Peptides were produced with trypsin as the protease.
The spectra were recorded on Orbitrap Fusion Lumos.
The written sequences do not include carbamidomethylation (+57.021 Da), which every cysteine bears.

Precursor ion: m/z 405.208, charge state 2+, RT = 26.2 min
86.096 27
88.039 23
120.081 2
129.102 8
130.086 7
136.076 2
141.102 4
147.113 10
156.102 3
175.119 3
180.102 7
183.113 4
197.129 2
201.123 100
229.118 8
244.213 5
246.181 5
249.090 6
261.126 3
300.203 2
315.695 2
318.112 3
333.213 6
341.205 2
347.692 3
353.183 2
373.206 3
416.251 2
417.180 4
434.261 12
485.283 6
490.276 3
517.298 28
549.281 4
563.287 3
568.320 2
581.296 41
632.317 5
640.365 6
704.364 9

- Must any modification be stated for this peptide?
  Yes. Modification list: oxidation on M3.

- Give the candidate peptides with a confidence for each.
  1. DIM[Oxidation]TSVK (0.99)

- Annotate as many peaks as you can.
  86.096 is Imm-L/I, 88.039 is a1, 129.102 is y1-H2O, 130.086 is y1-NH3, 147.113 is y1, 201.123 is a2, 229.118 is b2, 246.181 is y2, 249.090 is internal M[Oxidation]T, 261.126 is internal IM[Oxidation], 315.695 is y6-CH4SO++, 333.213 is y3, 347.692 is y6++, 373.206 is prec-CH4SO++, 416.251 is y4-H2O, 434.261 is y4, 517.298 is y5-CH4SO, 563.287 is y5-H2O, 581.296 is y5

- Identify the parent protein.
  Acetyl-CoA synthetase, putative (EHI_178960, C4LUV9), residues 556 to 562.

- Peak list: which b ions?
  b2.

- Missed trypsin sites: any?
  No, none.